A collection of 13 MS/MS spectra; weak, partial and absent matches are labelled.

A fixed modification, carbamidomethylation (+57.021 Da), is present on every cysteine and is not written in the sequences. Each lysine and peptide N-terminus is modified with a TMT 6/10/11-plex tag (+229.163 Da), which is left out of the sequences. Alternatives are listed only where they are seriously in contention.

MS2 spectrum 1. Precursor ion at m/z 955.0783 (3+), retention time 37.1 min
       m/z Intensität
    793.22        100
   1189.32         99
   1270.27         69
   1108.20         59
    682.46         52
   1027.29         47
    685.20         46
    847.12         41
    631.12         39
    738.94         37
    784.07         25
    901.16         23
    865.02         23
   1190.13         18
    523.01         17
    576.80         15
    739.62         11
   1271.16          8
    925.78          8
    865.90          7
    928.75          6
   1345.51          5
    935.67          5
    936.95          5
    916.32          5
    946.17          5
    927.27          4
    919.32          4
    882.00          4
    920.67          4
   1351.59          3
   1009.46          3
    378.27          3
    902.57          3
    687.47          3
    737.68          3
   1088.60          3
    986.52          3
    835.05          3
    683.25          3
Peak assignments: -
Candidate peptides: not identified

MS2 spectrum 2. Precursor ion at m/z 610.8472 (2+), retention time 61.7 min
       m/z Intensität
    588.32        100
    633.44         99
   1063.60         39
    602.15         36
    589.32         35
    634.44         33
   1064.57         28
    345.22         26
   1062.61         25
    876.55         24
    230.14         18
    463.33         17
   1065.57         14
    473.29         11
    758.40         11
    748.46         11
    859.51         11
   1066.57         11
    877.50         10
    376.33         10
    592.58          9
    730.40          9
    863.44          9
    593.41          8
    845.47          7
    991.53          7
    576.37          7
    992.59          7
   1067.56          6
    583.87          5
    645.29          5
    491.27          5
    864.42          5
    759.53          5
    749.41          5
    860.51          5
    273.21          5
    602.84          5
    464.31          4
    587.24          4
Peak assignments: 376.33: y1; 473.29: b2; 576.37: y3; 588.32: b3; 589.32: b3 13C; 602.15: precursor-H2O 2+; 633.44: y4; 634.44: y4 13C; 645.29: b4; 730.40: y5-H2O; 748.46: y5; 749.41: y5 13C; 845.47: b6; 859.51: y6-H2O; 877.50: y6
Candidate peptides:
- NEDGSLK (0.75)
- NEDGLSK (0.05)

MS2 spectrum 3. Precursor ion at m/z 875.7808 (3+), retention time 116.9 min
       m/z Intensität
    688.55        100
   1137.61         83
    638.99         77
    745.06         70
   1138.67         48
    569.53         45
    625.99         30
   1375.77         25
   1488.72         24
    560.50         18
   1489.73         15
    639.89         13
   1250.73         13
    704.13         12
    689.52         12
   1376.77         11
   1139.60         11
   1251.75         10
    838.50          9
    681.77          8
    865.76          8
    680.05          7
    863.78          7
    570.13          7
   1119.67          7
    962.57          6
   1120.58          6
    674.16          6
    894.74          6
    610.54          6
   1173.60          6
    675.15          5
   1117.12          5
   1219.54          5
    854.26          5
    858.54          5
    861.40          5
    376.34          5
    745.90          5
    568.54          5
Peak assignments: -
Candidate peptides: unassigned

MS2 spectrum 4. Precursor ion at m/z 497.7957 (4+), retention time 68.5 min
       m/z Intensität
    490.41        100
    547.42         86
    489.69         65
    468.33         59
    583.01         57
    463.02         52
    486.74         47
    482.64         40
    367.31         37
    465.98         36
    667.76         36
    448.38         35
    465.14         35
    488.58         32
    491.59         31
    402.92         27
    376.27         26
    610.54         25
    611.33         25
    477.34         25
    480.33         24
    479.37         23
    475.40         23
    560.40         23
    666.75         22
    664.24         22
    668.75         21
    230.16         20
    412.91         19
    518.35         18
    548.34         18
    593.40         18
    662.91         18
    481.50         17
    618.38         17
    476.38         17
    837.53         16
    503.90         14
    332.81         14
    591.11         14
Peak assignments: 332.81: b4 2+; 367.31: b1; 376.27: y1; 412.91: b5 2+; 448.38: b6 2+; 465.98: y9 3+; 468.33: y4 2+; 480.33: b2; 503.90: y10 3+ or y5 2+; 518.35: b8-H2O 2+; 547.42: y6 2+; 583.01: y7 2+; 593.40: b3; 662.91: y8 2+
Candidate peptides:
- HILACASASDKK (0.95)
Elemental formula: C78[13C]12H153N20[15N]3O24S; Protein's organism: Homo sapiens

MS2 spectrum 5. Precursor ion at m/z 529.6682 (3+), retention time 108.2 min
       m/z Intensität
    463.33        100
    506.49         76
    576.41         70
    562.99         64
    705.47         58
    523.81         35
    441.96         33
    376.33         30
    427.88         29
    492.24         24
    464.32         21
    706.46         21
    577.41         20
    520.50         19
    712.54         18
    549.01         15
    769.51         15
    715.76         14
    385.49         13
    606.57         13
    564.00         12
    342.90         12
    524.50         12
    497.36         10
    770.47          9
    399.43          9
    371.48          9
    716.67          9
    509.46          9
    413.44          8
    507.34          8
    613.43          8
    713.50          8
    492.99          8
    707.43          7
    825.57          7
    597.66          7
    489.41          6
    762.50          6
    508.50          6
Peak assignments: 376.33: y1; 463.33: y2; 464.32: y2 13C; 497.36: b8-H2O 2+; 506.49: b8 2+; 562.99: b9 2+; 576.41: y3; 577.41: y3 13C; 606.57: b10 2+ or y10-H2O 2+; 613.43: b4
Candidate peptides:
- QLAALGDILSK (0.65)

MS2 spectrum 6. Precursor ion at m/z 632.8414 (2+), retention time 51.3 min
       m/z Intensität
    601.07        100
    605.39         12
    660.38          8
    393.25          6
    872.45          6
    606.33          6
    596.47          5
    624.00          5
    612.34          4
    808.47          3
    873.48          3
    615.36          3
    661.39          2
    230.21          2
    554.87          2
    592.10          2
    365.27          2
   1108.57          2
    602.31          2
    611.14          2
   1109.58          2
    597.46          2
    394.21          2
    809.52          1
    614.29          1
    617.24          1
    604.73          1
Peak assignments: -
Candidate peptides: unassigned

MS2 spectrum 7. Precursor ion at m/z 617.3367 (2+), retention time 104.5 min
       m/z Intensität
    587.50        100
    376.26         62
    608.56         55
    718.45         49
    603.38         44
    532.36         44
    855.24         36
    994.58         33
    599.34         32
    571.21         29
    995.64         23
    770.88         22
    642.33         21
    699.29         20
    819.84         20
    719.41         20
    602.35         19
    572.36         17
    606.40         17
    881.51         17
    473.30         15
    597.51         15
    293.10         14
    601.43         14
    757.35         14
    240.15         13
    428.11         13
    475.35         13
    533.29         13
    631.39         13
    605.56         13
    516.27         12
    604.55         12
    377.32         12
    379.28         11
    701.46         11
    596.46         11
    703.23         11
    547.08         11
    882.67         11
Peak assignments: -
Candidate peptides: no reliable match

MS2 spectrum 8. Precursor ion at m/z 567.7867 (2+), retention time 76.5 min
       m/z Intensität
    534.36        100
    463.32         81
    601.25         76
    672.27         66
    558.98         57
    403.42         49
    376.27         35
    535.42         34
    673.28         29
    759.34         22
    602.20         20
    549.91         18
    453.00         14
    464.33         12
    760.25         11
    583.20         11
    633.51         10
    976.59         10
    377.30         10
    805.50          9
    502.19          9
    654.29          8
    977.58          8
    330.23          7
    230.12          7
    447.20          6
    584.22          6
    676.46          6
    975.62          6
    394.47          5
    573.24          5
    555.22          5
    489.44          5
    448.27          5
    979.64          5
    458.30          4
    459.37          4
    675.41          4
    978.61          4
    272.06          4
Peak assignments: -
Candidate peptides: unassigned

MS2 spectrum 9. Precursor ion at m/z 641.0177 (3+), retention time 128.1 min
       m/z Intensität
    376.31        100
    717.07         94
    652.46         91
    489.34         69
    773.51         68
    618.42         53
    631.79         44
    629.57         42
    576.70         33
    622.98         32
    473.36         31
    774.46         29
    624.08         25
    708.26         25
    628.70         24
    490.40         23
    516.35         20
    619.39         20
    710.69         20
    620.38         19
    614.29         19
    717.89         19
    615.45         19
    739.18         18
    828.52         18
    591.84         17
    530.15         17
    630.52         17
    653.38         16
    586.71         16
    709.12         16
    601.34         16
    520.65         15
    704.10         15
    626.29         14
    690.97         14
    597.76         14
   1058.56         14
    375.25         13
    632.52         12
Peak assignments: 375.25: y4 2+; 376.31: y1; 489.34: y2; 490.40: y2 13C; 530.15: b7 2+; 586.71: b8 2+; 601.34: y3-NH3; 618.42: y3; 619.39: y3 13C; 652.46: b9 2+; 717.07: b10 2+; 773.51: b11 2+; 828.52: b5; 1058.56: b7
Candidate peptides:
- IQDLETENMELK (0.95)
Elemental formula: C77[13C]8H143N17[15N]2O28S; Protein's organism: Homo sapiens

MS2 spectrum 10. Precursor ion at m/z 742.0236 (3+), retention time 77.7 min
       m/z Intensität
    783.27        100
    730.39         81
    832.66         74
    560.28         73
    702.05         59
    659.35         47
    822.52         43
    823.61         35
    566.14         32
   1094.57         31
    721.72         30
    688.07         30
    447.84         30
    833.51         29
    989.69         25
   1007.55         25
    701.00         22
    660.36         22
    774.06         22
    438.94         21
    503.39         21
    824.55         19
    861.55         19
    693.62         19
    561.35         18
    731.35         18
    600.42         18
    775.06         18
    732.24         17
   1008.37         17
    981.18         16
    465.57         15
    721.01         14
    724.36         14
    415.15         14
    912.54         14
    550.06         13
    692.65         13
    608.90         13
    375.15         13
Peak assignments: -
Candidate peptides: unassigned

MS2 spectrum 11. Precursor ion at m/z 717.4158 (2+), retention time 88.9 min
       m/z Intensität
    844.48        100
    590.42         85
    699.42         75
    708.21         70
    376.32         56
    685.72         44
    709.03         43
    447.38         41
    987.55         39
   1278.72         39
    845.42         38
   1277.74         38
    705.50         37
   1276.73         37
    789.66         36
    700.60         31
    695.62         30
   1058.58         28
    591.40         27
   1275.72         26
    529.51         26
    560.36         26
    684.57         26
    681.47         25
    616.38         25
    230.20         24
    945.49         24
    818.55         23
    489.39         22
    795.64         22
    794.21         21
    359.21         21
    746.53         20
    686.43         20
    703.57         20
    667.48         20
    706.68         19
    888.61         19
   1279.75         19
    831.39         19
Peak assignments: 359.21: b1; 376.32: y1; 489.39: y2; 529.51: y7-H2O 2+; 590.42: y3; 591.40: y3 13C; 616.38: b3; 705.50: y4; 706.68: y4 13C; 708.21: precursor-H2O 2+; 818.55: y5; 844.48: b5; 845.42: b5 13C; 945.49: b6; 1058.58: b7
Candidate peptides:
- EQELDTLK (0.90)
Elemental formula: C57[13C]8H110N12[15N]2O21; Protein's organism: Homo sapiens

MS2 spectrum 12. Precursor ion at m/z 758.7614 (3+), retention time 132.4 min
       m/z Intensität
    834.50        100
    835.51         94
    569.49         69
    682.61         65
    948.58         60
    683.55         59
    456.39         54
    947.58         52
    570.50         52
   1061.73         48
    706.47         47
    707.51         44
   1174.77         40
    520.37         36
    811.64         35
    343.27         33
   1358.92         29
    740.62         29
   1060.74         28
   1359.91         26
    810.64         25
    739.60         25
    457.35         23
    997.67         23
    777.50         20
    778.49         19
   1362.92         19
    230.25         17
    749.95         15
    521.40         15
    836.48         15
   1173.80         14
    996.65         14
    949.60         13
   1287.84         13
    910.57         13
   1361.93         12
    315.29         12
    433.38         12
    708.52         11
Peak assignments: 433.38: y2; 520.37: y3; 521.40: y3 13C
Candidate peptides:
- PSGVSQEALRRQGSASGK picked at isotope +1 (0.25)
- FISVACISHVAAIGDQK (0.10)

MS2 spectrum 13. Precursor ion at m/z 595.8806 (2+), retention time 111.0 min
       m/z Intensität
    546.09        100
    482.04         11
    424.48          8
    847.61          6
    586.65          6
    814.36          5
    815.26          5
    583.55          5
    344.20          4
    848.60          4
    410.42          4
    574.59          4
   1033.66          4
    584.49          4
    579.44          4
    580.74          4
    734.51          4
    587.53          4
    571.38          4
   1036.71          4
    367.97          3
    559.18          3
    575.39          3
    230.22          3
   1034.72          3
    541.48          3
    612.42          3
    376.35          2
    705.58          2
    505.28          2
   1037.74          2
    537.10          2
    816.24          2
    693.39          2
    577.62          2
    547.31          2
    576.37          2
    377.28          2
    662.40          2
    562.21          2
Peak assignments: -
Candidate peptides: unidentified

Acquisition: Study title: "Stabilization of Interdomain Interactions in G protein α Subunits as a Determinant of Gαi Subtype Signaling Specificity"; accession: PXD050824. Source species: Homo sapiens. Proximity-labeling proteomics compared the interaction partners of the closely related G protein subunits Gαi1 and Gαi2 to explain why Gαi1 engages targets such as PDZ-RhoGEF more strongly. Labeled proteins were digested on bead, multiplexed with TMT 11-plex and fractionated, so each run mixes all conditions. Protease: trypsin. Note that the data were acquired on Orbitrap Fusion with CID fragmentation. Fragment masses are of low resolution, good to about 0.5 m/z.